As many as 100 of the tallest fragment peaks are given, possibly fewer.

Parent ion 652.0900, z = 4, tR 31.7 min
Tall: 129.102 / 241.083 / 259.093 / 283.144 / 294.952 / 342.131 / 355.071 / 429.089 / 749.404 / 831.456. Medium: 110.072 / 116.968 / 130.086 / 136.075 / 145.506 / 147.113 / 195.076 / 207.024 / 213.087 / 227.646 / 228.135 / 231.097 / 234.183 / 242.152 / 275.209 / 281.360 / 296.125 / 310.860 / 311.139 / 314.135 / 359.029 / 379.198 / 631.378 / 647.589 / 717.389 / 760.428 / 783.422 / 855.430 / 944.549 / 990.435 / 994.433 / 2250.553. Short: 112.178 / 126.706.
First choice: EETPGQRPAVTETHQLAELNEKK
Confidence: 0.90
Runners-up: n/a
Modifications: none | Calculated mass: 2604.3144 Da | Intensity explained: 51% | Backbone bonds with an ion: 8 of 22 | From protein: Serine/arginine repetitive matrix protein 2 (SRRM2, Q9UQ35) | Residues: 109-131 | Taxon: Homo sapiens | Precursor neutral mass: 2604.331 Da
Peaks accounted for: y1+ 147.113; y2+ 275.209; y5+ 631.378; y6+ 760.428; y7+ 831.456; y8+ 944.549; y20+++ 749.404; b2+ 259.093; y1-H2O+ 129.102; y1-NH3+ 130.086; b2-H2O+ 241.083; b3-H2O+ 342.131; a2+ 231.097; parent-H2O++++ 647.589; internal-LN 228.135; internal-QL 242.152; immonium H 110.072

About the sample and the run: The sample was obtained from Homo sapiens. Proteolytic enzyme: trypsin. How were the ions fragmented? By HCD.